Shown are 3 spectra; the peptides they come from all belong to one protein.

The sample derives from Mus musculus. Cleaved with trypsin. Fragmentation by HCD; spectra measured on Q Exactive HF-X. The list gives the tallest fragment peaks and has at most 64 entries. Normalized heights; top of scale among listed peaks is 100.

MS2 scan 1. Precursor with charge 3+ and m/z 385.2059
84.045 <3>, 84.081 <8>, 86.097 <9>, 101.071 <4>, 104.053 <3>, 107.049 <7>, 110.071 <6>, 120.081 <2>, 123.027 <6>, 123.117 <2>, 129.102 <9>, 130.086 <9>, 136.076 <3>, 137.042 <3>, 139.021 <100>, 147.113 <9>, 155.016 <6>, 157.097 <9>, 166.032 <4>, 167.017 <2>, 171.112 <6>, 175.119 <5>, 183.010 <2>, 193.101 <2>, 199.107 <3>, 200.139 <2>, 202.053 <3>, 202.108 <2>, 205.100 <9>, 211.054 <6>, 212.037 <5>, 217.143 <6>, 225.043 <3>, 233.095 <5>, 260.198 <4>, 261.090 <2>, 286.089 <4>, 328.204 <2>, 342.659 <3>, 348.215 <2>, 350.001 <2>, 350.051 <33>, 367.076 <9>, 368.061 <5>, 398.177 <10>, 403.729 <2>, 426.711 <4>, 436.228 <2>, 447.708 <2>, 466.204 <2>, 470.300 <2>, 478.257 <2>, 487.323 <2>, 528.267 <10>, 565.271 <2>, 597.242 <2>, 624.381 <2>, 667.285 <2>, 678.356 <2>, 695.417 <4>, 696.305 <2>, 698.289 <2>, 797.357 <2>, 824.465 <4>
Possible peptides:
  PTMEAHQVIK (confidence 0.99)
Peak assignments: 147.113 (y1+); 260.198 (y2+); 487.323 (y4+); 624.381 (y5+); 695.417 (y6+); 348.215 (y6++); 824.465 (y7+); 478.257 (y8++); 199.107 (b2+); 667.285 (b6+); 398.177 (b7++); 447.708 (b8++); 129.102 (y1-H2O+); 130.086 (y1-NH3+); 470.300 (y4-NH3+); 403.729 (y7-H2O++); 171.112 (a2+); 436.228 (internal AHQV); 466.204 (internal EAHQ); 84.045 (Imm-E-H2O); 84.081 (Imm-K-NH3); 86.097 (Imm-L/I); 101.071 (Imm-Q); 104.053 (Imm-M); 110.071 (Imm-H)

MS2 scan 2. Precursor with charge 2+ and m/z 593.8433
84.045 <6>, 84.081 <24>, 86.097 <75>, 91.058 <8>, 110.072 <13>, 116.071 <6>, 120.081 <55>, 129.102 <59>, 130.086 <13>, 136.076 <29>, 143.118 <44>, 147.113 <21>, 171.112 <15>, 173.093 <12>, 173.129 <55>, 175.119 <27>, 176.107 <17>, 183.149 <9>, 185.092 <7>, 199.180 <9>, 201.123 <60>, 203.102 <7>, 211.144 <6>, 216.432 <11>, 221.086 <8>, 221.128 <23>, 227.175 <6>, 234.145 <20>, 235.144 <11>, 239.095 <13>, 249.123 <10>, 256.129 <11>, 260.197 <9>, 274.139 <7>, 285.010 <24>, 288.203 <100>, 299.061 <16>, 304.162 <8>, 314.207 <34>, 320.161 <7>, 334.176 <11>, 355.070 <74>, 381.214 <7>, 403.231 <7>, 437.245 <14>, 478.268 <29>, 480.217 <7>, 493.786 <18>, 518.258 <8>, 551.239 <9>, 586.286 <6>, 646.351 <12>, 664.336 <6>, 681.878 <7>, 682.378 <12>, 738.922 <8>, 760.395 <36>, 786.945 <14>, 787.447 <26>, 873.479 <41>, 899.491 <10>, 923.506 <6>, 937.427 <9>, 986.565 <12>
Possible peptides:
  SLILNKDDIR (confidence 0.99)
Peak assignments: 175.119 (y1+); 288.203 (y2+); 403.231 (y3+); 518.258 (y4+); 646.351 (y5+); 760.395 (y6+); 873.479 (y7+); 437.245 (y7++); 986.565 (y8+); 493.786 (y8++); 201.123 (b2+); 314.207 (b3+); 899.491 (b8+); 173.129 (a2+); 84.081 (Imm-K-NH3); 86.097 (Imm-L/I)

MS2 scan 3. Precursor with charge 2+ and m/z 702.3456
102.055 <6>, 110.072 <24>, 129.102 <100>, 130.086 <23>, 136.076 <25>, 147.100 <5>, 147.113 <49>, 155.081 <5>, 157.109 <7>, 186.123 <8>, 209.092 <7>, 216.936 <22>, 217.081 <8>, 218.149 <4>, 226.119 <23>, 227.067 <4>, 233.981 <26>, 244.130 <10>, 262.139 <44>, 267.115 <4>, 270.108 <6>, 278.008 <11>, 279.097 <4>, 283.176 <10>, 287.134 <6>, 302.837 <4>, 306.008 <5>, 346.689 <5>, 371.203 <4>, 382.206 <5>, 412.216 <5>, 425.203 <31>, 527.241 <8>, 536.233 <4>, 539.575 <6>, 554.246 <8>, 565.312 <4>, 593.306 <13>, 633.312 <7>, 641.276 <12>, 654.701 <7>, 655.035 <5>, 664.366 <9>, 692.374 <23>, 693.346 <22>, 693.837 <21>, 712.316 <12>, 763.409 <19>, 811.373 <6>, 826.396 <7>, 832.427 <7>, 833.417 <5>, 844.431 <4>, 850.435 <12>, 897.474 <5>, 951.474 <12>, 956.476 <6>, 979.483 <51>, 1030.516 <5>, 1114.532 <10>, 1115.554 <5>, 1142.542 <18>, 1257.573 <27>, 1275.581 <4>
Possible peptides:
  RSYSVVASEYDK (confidence 0.99)
Peak assignments: 147.113 (y1+); 262.139 (y2+); 425.203 (y3+); 554.246 (y4+); 641.276 (y5+); 712.316 (y6+); 811.373 (y7+); 593.306 (b5+); 692.374 (b6+); 346.689 (b6++); 763.409 (b7+); 382.206 (b7++); 850.435 (b8+); 979.483 (b9+); 1142.542 (b10+); 1257.573 (b11+); 129.102 (y1-H2O+); 130.086 (y1-NH3+); 244.130 (y2-H2O+); 536.233 (y4-H2O+); 832.427 (b8-H2O+); 833.417 (b8-NH3+); 565.312 (a5+); 693.346 (precursor-H2O++); 693.837 (precursor-NH3++); 217.081 (internal SE); 279.097 (internal YD); 102.055 (Imm-E); 136.076 (Imm-Y)

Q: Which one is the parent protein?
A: E3 ubiquitin-protein ligase MYCBP2 (Mycbp2, Q7TPH6).